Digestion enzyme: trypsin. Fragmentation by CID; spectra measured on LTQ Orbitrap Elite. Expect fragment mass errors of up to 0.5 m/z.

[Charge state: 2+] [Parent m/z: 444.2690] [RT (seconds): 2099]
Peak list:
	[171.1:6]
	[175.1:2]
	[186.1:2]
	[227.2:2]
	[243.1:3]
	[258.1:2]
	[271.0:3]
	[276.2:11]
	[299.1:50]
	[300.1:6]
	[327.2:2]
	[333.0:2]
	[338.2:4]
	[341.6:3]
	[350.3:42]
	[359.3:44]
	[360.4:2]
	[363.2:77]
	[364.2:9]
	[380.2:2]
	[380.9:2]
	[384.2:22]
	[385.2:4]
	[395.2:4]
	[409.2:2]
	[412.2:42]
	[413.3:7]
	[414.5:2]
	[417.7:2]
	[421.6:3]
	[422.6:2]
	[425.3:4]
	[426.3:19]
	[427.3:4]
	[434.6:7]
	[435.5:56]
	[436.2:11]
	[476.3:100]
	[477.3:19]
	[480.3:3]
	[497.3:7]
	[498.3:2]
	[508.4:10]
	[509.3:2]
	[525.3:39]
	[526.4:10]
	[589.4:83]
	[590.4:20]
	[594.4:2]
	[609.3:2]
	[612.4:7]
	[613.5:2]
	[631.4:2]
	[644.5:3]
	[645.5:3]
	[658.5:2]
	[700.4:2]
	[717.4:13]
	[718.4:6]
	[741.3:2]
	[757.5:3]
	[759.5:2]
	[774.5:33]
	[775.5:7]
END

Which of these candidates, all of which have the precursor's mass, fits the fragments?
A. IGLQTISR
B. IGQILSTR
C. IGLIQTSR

B (IGQILSTR).

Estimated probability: 0.99
Matched peaks: y4 at 476.3; y5 at 589.4; y3 at 363.2; parent-H2O²⁺ at 435.5; b3 at 299.1; y6²⁺ at 359.3; b4 at 412.2; b5 at 525.3; y7 at 774.5; a4 at 384.2; y5 isotope at 590.4; y4 isotope at 477.3; y6 at 717.4; y2 at 276.2; parent-NH3²⁺ at 436.2; b5-NH3 at 508.4; b5 isotope at 526.4; y3 isotope at 364.2; a5 at 497.3; y7 isotope at 775.5; b6 at 612.4; b4 isotope at 413.3; b2 at 171.1; y6 isotope at 718.4; b4-NH3 at 395.2; y7-NH3 at 757.5; y1 at 175.1; b5-NH3 isotope at 509.3; y6-NH3 at 700.4; b6 isotope at 613.5